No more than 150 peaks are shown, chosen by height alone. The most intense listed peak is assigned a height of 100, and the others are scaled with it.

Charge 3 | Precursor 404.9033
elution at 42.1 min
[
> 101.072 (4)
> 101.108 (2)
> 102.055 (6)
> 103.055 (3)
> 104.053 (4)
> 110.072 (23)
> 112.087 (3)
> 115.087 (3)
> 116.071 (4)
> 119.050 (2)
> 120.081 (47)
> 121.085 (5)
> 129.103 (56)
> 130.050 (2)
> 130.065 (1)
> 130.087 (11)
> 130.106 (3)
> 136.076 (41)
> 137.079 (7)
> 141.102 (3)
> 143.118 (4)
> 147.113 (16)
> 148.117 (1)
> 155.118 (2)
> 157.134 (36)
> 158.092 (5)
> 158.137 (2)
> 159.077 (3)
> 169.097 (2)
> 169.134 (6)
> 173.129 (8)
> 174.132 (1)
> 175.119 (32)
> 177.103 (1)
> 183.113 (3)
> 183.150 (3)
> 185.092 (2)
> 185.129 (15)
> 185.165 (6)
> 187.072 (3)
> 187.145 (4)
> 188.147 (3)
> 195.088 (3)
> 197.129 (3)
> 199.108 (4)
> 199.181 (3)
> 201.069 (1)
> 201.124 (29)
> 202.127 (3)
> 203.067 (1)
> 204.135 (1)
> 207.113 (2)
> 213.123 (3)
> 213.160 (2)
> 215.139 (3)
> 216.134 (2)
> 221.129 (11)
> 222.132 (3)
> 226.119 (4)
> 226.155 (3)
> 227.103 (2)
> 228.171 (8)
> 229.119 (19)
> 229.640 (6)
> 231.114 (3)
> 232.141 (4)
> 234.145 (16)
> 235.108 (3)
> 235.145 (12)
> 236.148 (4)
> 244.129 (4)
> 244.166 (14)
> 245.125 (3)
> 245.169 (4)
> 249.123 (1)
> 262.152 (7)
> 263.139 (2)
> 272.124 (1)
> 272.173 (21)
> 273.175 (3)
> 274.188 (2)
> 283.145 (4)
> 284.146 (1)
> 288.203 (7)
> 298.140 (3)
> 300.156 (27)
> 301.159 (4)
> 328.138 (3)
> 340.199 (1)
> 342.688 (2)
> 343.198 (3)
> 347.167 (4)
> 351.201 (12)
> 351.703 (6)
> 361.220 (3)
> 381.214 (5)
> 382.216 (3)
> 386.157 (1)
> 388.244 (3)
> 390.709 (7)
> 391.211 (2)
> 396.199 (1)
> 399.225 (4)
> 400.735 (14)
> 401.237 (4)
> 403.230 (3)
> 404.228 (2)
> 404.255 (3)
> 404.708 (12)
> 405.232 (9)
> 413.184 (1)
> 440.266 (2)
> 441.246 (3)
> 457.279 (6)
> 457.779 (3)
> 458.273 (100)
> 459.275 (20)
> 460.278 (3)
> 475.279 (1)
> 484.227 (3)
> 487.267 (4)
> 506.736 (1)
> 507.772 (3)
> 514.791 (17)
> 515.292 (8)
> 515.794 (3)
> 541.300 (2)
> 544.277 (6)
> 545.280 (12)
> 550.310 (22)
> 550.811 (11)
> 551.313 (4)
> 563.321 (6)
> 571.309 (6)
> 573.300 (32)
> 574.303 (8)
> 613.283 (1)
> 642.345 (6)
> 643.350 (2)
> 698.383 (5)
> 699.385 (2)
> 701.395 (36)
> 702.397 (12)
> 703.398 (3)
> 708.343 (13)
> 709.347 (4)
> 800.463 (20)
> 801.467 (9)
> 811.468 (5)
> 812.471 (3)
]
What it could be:
* LADIVKDPVSR (secure)
Precursor error: +0.6 ppm | Intensity explained: 52%
Annotation:
  175.12 y1 +R
  262.15 y2 +S
  361.22 y3 +V
  458.27 y4 +P
  229.64 y4++
  573.30 y5 +D
  701.40 y6 +K
  351.20 y6++
  800.46 y7 +V
  400.74 y7++
  457.28 y8++ +I
  514.79 y9++ +D
  550.31 y10++ +A
  185.13 b2 +LA
  300.16 b3 +D
  158.09 y1-NH3
  245.13 y2-NH3
  440.27 y4-H2O
  441.25 y4-NH3
  221.13 y4-NH3++
  342.69 y6-NH3++
  541.30 y10-H2O++
  157.13 a2
  399.23 prec-NH3+++
  159.08 int. AD-CO
  169.13 int. PV-CO
  185.17 int. IV-CO
  187.07 int. AD
  197.13 int. PV
  201.12 int. DI-CO
  213.16 int. IV
  216.13 int. KD-CO
  228.17 int. VK
  229.12 int. DI
  244.13 int. KD
  343.20 int. VKD
  101.11 imm(K)
  112.09 imm(R-NH3)
  158.14 a2 isotope
  202.13 int. DI-CO isotope
  301.16 b3 isotope
  351.70 y6++ isotope
  401.24 y7++ isotope
  457.78 y8++ isotope
  459.28 y4 isotope
  460.28 y4 2nd isotope
  515.29 y9++ isotope
  515.79 y9++ 2nd isotope
  550.81 y10++ isotope
  551.31 y10++ 2nd isotope
  574.30 y5 isotope
  702.40 y6 isotope
  703.40 y6 2nd isotope
  801.47 y7 isotope

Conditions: Sample from Homo sapiens. Conditions of this sample: material: bladder tissue; method: LC-MS/MS, Q Exactive HF. Fragmentation type: HCD.